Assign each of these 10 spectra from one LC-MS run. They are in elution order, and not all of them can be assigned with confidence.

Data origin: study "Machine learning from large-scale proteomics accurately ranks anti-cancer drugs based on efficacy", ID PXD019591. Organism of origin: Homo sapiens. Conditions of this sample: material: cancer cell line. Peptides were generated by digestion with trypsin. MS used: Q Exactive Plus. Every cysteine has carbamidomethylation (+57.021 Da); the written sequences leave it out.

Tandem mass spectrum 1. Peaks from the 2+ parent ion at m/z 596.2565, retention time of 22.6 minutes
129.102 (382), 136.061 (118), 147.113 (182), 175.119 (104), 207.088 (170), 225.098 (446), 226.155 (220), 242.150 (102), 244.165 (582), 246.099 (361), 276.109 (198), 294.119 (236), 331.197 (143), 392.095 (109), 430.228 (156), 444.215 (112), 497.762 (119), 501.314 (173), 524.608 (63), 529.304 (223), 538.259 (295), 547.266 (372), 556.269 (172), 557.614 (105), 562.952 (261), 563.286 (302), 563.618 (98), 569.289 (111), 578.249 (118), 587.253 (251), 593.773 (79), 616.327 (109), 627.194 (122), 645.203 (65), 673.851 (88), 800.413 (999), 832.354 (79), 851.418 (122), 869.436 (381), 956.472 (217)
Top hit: HSS(ph)PSSPTSPK
Match confidence: 98%
Protein match: Cyclin-dependent kinase 14 (CDK14, O94921)
Position in protein: 118-128
Order not shown by the fragments: H1-S2, P4-S5, P7-T8
Marked peaks:
  800.413 y8
  244.165 y2
  225.098 b2
  129.102 y1-H2O
  869.436 y9-H3PO4
  547.266 parent-H3PO4++
  587.253 parent-H2O++
  294.119 b3-H3PO4
  529.304 y5
  226.155 y2-H2O
  956.472 y10-H3PO4
  147.113 y1
  207.088 b2-H2O
  331.197 y3
  616.327 y6
  392.095 b3
  645.203 b6-H2O

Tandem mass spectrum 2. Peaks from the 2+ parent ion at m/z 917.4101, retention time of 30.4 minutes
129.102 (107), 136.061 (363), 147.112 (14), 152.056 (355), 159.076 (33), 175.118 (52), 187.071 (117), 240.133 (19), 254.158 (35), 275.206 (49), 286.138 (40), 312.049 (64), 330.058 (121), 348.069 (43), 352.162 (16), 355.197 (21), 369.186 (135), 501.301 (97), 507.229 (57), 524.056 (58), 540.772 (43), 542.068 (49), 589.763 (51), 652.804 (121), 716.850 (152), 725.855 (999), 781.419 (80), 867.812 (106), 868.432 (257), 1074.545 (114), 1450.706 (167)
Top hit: GEVPGGSAHYGGPS(ph)PEKK
Match confidence: 90%
Protein match: ATP-dependent DNA helicase Q5 (RECQL5, O94762)
Position in protein: 714-731
Order not shown by the fragments: G1-E2, P4-S14, P15-E16
Marked peaks:
  725.855 y15-H3PO4++
  1450.706 y15-H3PO4
  187.071 b2
  129.102 y1-H2O
  501.301 y4
  781.419 y8-H3PO4
  507.229 int PGGSAH
  275.206 y2
  286.138 b3
  159.076 a2
  355.197 int PEK
  147.112 y1

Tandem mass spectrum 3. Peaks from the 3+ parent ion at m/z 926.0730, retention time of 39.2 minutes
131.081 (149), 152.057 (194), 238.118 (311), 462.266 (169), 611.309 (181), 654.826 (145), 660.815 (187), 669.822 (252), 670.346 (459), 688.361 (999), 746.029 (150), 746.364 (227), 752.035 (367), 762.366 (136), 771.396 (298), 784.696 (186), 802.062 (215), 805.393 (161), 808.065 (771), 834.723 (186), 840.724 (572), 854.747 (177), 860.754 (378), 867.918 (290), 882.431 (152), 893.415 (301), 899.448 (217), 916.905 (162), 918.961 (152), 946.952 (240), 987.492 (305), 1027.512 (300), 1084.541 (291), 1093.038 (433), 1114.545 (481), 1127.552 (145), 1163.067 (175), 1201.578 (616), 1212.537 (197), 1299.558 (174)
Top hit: SAPAS(ph)PNHAGVLSAHSSGAQT(ph)PESLSR
Match confidence: 70%
Also possible: S(ph)APASPNHAGVLSAHSSGAQT(ph)PESLSR - 30%
Protein match: Forkhead box protein K2 (FOXK2, Q01167)
Position in protein: 369-395
Marked peaks under the best match:
  688.361 y6
  1201.578 y12-H3PO4
  1114.545 y11-H3PO4
  670.346 y6-H2O
  1093.038 y22-H3PO4++
  238.118 b3-H2O
  987.492 y20-H3PO4++
  893.415 parent-H3PO4+++
  1027.512 y10-H3PO4
  771.396 y7-H3PO4
  1084.541 b12-H3PO4
  669.822 y13-H3PO4++
  899.448 y8-H3PO4
  1212.537 y11
  1299.558 y12
  462.266 y4
  805.393 y16-H3PO4++
  918.961 y19-H3PO4++
  131.081 a2

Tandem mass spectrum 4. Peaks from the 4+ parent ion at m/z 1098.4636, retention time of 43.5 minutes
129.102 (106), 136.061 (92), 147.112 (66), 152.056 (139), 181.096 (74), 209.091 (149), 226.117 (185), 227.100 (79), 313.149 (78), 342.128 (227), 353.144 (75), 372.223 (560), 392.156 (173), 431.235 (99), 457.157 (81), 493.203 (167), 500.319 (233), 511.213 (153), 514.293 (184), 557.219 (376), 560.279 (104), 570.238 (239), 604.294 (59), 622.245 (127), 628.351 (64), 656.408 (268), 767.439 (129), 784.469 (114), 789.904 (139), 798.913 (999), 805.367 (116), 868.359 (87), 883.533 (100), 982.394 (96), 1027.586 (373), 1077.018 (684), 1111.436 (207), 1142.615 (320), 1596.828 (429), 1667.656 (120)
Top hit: EPGSGTESDTS(ph)PDFHNQENEPSQEDPEDLDGSVQGVKPQK
Match confidence: 55%
Also possible: EPGS(ph)GTESDTSPDFHNQENEPSQEDPEDLDGSVQGVKPQK - 15%; EPGSGTES(ph)DTSPDFHNQENEPSQEDPEDLDGSVQGVKPQK - 10%; EPGSGTESDT(ph)SPDFHNQENEPSQEDPEDLDGSVQGVKPQK - 5%; none of these - 15%
Protein match: Chromatin modification-related protein MEAF6 (MEAF6, Q9HAF1)
Position in protein: 115-154
Marked peaks under the best match:
  798.913 y15++
  1077.018 y20++
  372.223 y3
  1596.828 y15
  557.219 int PSQED
  1027.586 y10
  1142.615 y11
  656.408 y6
  570.238 int PEDLD
  500.319 y4
  342.128 int EDP
  226.117 int PQ
  514.293 y10++
  511.213 b6-H2O
  209.091 b2-H2O
  789.904 y15-H2O++
  767.439 y7-NH3
  784.469 y7
  129.102 y1-H2O
  883.533 y8
  457.157 int DPED
  227.100 b2
  313.149 int PSQ
  353.144 b4-H2O
  147.112 y1
  628.351 y12++

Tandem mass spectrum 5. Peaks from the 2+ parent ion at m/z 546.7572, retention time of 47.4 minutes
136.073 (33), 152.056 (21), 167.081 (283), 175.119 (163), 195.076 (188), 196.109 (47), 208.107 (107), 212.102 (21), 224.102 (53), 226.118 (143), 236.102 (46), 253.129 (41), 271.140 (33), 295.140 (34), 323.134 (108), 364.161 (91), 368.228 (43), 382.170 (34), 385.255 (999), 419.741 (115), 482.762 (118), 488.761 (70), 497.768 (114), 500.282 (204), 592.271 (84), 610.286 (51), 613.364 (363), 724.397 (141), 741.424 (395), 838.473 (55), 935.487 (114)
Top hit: SS(ph)PQLDPLR
Match confidence: 65%
Also possible: S(ph)SPQLDPLR - 35%
Protein match: Protein LSM14 homolog A (LSM14A, Q8ND56)
Position in protein: 182-190
Marked peaks under the best match:
  385.255 y3
  741.424 y6
  613.364 y5
  500.282 y4
  175.119 y1
  226.118 int PQ
  724.397 y6-NH3
  419.741 y7++
  497.768 parent-H3PO4++
  838.473 y7
  610.286 b6-H3PO4
  368.228 y3-NH3
  382.170 b4-H3PO4

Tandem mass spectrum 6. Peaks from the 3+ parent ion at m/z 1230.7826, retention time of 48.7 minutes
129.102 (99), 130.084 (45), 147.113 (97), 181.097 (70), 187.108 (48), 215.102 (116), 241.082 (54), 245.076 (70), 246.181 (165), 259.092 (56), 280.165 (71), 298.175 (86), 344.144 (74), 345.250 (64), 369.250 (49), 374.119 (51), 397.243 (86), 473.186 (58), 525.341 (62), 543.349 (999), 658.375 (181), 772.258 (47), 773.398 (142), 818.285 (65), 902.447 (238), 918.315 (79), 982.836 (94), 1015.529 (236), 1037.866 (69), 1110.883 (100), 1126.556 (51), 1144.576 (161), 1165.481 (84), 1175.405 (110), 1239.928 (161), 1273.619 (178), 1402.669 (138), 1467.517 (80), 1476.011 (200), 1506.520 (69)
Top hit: VDEEDS(ph)DEESHHDEMS(ph)EQEEELEDDPTVVK
Match confidence: 60%
Also possible: VDEEDSDEES(ph)HHDEMS(ph)EQEEELEDDPTVVK - 35%
Protein match: Mitochondrial transcription rescue factor 1 (MTRES1, Q9P0P8)
Position in protein: 101-130
Marked peaks under the best match:
  543.349 y5
  902.447 y8
  1015.529 y9
  658.375 y6
  1273.619 y11
  246.181 y2
  1144.576 y10
  773.398 y7
  1402.669 y12
  215.102 b2
  129.102 y1-H2O
  147.113 y1
  298.175 int PTV
  397.243 int PTVV
  344.144 b3
  280.165 int PTV-H2O
  245.076 int DE
  1506.520 b13-H3PO4
  818.285 b14-H3PO4++
  345.250 y3
  525.341 y5-H2O
  473.186 b4
  259.092 int EE
  241.082 int EE-H2O
  374.119 int DEE
  1126.556 y10-H2O
  187.108 a2
  772.258 b7-H3PO4
  130.084 y1-NH3

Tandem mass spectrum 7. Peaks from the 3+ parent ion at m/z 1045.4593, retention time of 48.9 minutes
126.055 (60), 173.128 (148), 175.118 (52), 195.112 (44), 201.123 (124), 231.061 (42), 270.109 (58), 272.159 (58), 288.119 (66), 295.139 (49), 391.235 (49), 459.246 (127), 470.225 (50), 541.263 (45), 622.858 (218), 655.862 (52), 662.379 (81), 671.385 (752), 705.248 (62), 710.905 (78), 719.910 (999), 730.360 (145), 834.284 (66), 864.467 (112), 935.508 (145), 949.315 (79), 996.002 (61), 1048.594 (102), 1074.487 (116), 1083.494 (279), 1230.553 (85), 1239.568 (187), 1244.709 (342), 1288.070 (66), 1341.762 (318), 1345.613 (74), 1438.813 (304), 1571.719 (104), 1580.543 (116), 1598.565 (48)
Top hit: SLASEAPSQPSLNGGS(ph)PEGVESQDGVDHFR
Match confidence: 70%
Also possible: SLASEAPSQPS(ph)LNGGSPEGVESQDGVDHFR - 15%
Protein match: DNA-binding protein SMUBP-2 (IGHMBP2, P38935)
Position in protein: 701-730
Marked peaks under the best match:
  1083.494 y21-H3PO4++
  1239.568 y24-H3PO4++
  173.128 a2
  730.360 y6
  459.246 y3
  201.123 b2
  1571.719 y14
  1345.613 y12
  288.119 int ASE
  272.159 b3
  270.109 int ASE-H2O
  175.118 y1
  470.225 b5-H2O
  541.263 b6-H2O

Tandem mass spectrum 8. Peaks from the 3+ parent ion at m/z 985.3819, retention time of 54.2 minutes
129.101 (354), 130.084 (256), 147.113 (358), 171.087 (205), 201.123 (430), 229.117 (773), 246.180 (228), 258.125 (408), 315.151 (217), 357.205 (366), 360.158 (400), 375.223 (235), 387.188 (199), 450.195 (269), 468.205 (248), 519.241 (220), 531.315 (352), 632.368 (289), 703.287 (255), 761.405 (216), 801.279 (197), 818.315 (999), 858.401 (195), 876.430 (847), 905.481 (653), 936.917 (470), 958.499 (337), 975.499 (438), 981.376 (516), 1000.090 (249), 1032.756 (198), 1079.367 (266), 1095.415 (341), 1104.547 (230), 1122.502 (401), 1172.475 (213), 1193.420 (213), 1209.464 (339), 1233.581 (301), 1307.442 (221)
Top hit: VEMMSEAALNGNGDDLNNYDS(ph)DDQEK
Match confidence: 90%
Protein match: CAP-Gly domain-containing linker protein 1 (CLIP1, P30622)
Position in protein: 1344-1369
Order not shown by the fragments: V1-E2, M4-L16, Y19-D20, S21-D22, D23-E25
Marked peaks:
  818.315 y7-H3PO4
  229.117 b2
  981.376 y8-H3PO4
  201.123 a2
  360.158 b3
  147.113 y1
  129.101 y1-H2O
  1095.415 y9-H3PO4
  1209.464 y10-H3PO4
  1079.367 y8
  130.084 y1-NH3
  703.287 y6-H3PO4
  1307.442 y10
  519.241 y4
  1193.420 y9
  387.188 y3-NH3
  801.279 y6

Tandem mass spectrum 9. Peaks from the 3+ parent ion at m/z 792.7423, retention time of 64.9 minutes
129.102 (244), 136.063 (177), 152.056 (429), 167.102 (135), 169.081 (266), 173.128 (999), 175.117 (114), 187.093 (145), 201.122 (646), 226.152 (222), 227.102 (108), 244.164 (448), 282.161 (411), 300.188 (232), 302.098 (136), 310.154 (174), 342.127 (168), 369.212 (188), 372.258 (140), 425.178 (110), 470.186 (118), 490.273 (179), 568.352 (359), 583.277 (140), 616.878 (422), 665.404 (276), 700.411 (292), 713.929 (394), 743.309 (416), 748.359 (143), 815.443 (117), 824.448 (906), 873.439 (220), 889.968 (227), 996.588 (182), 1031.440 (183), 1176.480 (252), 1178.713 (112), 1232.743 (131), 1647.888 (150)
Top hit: SIVSLMPEDQIS(ph)PVSEVLKPK
Match confidence: 85%
Also possible: none of these - 15%
Protein match: Protein PRR14L (PRR14L, Q5THK1)
Position in protein: 571-591
Order not shown by the fragments: S1-I2, S4-M6, P7-L18, P20-K21
Marked peaks:
  173.128 a2
  824.448 y15-H3PO4++
  201.122 b2
  244.164 y2
  129.102 y1-H2O
  300.188 b3
  889.968 y16-H3PO4++
  226.152 y2-H2O
  873.439 y15++
  369.212 b4-H2O
  342.127 int PED
  1647.888 y15-H3PO4
  372.258 y3
  470.186 int PEDQ
  1178.713 y11-H3PO4

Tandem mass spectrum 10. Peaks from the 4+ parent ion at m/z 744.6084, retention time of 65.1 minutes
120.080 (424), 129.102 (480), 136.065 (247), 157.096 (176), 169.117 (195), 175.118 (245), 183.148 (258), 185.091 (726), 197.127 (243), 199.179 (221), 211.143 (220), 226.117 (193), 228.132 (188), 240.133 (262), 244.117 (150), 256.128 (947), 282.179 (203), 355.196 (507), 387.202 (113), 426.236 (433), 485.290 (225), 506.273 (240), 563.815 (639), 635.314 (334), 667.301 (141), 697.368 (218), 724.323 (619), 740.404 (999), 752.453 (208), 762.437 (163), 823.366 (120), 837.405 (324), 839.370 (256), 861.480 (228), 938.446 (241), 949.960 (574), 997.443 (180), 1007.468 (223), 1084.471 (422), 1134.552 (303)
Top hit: (ac)-AAAVAAPLAAGGEEAAATTS(ph)VPGS(ph)PGLPGRR
Match confidence: 20%
Also possible: (ac)-AAAVAAPLAAGGEEAAAT(ph)TS(ph)VPGSPGLPGRR - 15%; (ac)-AAAVAAPLAAGGEEAAATT(ph)S(ph)VPGSPGLPGRR - 10%; none of these - 55%
Marked peaks under the best match:
  256.128 b3
  185.091 b2
  355.196 b4
  426.236 b5
  240.133 int AAP
  175.118 y1
  485.290 y4
  752.453 y7
  282.179 int APL
  228.132 a3
  157.096 a2